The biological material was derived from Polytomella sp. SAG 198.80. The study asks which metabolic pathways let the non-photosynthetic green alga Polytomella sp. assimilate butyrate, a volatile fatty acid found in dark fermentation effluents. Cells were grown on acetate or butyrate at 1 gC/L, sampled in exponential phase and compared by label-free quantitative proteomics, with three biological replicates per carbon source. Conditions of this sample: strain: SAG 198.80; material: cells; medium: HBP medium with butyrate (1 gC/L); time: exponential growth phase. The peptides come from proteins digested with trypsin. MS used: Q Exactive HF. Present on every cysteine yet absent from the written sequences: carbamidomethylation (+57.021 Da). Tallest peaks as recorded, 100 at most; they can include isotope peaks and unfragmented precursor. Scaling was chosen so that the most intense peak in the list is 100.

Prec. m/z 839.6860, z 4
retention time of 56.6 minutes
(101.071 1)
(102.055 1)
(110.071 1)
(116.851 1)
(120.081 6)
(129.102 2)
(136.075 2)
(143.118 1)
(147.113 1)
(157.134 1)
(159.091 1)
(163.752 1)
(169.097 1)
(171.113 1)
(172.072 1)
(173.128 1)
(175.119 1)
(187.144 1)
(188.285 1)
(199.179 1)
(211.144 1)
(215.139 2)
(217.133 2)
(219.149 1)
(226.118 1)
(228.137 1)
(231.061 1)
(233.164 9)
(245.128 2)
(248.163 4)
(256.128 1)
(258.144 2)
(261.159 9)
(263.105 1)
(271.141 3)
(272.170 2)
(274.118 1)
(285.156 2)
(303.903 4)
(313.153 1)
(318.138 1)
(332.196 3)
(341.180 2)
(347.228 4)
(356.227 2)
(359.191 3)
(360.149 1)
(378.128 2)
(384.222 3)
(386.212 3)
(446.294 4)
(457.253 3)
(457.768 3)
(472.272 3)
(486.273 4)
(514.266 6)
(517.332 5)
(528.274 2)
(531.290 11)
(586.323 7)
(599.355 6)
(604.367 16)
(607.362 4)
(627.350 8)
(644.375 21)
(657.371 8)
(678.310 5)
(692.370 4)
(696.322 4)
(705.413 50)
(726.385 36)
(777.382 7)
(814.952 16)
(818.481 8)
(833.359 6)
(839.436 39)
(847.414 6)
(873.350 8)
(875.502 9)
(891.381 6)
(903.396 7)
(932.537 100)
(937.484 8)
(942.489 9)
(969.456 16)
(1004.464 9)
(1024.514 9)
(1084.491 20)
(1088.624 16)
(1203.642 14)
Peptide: IFVGNLPFATTDEELKETFN[Deamidated]GVGGLTSAVVTK - 0.85
Elemental formula: C152H239N35O50; Precursor error: -2.6 ppm; Intensity explained: 62%; Bonds covered: 16 of 31; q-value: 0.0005; Residues the ladder does not order: I1-F2, V3-N5, P7-E17, T18-F19, G21-V22
Annotation: y1 147.113, y2 248.163, y3 347.228, y4 446.294, y5 517.332, y6 604.367, y7 705.413, y8 818.481, y9 875.502, y10 932.537, y12 1088.624, y13 1203.642, y15(2+) 726.385, y27(3+) 942.489, b2 261.159, b5 531.290, b6 644.375, y1-H2O 129.102, y4-NH3(2+) 215.139, y10-H2O(2+) 457.768, b5-NH3 514.266, b6-NH3 627.350, a2 233.164, internal GL-CO 143.118, internal GL 171.113, internal GN 172.072, internal LP 211.144, internal PF-CO 217.133, internal PF 245.128, internal KE 258.144, internal VGN 271.141, internal GNL 285.156, internal KET-H2O 341.180, internal KET 359.191, internal VGNL 384.222, internal LKET 472.272, imm E 102.055, imm F 120.081